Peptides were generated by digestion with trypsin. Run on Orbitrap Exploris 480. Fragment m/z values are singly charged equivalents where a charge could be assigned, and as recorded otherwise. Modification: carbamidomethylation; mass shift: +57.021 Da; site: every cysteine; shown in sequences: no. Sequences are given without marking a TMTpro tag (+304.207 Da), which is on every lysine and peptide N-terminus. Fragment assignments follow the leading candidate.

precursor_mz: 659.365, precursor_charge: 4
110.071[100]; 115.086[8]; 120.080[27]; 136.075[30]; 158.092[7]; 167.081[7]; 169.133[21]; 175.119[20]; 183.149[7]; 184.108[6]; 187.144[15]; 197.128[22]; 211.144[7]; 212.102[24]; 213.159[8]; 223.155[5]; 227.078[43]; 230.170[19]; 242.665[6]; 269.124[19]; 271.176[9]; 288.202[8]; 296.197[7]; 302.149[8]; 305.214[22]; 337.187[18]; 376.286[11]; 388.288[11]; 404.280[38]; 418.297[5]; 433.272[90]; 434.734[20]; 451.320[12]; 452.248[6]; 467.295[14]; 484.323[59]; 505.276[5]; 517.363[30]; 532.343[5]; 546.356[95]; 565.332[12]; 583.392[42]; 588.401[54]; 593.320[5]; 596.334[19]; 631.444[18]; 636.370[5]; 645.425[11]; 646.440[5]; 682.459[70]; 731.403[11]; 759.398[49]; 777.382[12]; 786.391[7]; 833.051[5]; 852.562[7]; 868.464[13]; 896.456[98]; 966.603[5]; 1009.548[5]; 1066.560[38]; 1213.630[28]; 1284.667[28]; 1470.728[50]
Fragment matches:
* 175.119 = y1
* 288.202 = y2
* 484.323 = y4
* 242.665 = y4 2+
* 583.392 = y5
* 682.459 = y6
* 852.562 = y8
* 966.603 = y9
* 433.272 = b1
* 596.334 = b2
* 759.398 = b3
* 896.456 = b4
* 1009.548 = b5
* 505.276 = b5 2+
* 1066.560 = b6
* 1213.630 = b7
* 1284.667 = b8
* 1470.728 = b10
* 786.391 = b11 2+
* 158.092 = y1-NH3
* 271.176 = y2-NH3
* 467.295 = y4-NH3
* 777.382 = b11-H2O 2+
* 731.403 = a3
* 868.464 = a4
* 169.133 = int VP-CO
* 184.108 = int PN-CO
* 197.128 = int VP
* 212.102 = int PN
* 213.159 = int LV
* 269.124 = int PNG
* 296.197 = int VVP
* 110.071 = imm H
* 120.080 = imm F
* 136.075 = imm Y
* 305.214 = whole tag
Interpretation: QYYHIGFAADTPNGLVVPVIR
Conf.: 0.99
Calculated mass: 2633.4290 Da
Intensity explained: 67%
Backbone bonds with an ion: 17 of 20
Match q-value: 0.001
Precursor neutral mass: 2633.431 Da